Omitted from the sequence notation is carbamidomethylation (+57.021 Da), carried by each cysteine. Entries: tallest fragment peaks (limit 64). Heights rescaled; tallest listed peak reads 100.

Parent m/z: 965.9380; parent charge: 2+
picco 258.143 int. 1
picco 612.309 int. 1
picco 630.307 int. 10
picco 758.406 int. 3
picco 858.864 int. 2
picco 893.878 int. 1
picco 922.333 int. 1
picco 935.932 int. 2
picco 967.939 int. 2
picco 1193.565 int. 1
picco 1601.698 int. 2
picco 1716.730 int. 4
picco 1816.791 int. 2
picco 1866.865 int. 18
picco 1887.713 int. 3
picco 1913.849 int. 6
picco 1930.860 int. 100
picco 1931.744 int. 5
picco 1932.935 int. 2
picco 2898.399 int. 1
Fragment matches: prec = 1930.860 | y5 = 630.307 | y14 = 1716.730 | y6 = 758.406 | y13 = 1601.698 | y14++ = 858.864 | y10 = 1193.565 | y5-H2O = 612.309 | y2-NH3 = 258.143
Putative peptide: ITDNM(ox)FCAGFKPEEQK
Est. probability: 0.90
Alternatives: none in contention
Mods: oxidation on M5
Precursor error: +0.7 ppm
Backbone bonds with an ion: 5 of 15
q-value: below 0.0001
Precursor neutral mass: 1929.861 Da
Order taken from the database: I1-T2, N4-F6, C7-F10, P12-K16

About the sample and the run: The peptides come from proteins digested with trypsin. Analysis was carried out on timsTOF Pro.